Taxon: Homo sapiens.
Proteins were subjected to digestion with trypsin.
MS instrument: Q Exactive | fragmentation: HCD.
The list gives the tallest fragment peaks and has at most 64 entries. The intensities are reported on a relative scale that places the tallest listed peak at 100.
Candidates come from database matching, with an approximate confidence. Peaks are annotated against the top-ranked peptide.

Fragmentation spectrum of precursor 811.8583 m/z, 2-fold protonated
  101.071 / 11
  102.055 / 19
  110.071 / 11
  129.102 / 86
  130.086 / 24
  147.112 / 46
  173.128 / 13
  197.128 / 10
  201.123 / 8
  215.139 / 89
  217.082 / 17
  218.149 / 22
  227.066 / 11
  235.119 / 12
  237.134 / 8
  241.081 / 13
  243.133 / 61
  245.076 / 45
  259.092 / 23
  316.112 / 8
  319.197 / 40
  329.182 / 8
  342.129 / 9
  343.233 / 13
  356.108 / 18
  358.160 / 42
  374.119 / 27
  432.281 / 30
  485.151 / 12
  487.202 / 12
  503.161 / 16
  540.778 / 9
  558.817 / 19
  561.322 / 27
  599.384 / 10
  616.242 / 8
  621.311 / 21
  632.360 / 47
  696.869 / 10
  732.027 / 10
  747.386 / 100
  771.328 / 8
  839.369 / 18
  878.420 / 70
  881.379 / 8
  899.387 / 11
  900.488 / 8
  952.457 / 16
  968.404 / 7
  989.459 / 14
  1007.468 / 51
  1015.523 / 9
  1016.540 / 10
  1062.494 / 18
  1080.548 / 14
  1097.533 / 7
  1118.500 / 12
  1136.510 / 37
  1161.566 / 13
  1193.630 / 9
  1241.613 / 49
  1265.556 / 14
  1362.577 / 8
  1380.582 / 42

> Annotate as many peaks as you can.
Imm-E (102.055), y1-H2O (129.102), y1-NH3 (130.086), y1 (147.112), y2-NH3 (201.123), a2 (215.139), internal-ED-CO (217.082), y2 (218.149), internal-ED-H2O (227.066), internal-EE-H2O (241.081), b2 (243.133), internal-ED (245.076), internal-EE (259.092), internal-N[+0.9840]AE (316.112), y3 (319.197), internal-EDE-H2O (356.108), b3 (358.160), internal-EDE (374.119), y4 (432.281), b4 (487.202), internal-EDEE (503.161), y5 (561.322), b5 (616.242), y6 (632.360), y7 (747.386), y8 (878.420), y9-H2O (989.459), y9 (1007.468), y10-H2O (1118.500), y10 (1136.510), y11 (1265.556), y12-H2O (1362.577), y12 (1380.582)

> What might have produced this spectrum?
LEDEEEMN[+0.9840]AELTAK, very high

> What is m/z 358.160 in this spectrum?
Peak m/z 358.160 -> b3: the first 3 residues (LED), charge 1+.

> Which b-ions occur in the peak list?
b2, b3, b4 and b5.

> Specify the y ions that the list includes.
y1, y2, y3, y4, y5, y6, y7, y8, y9, y10, y11 and y12.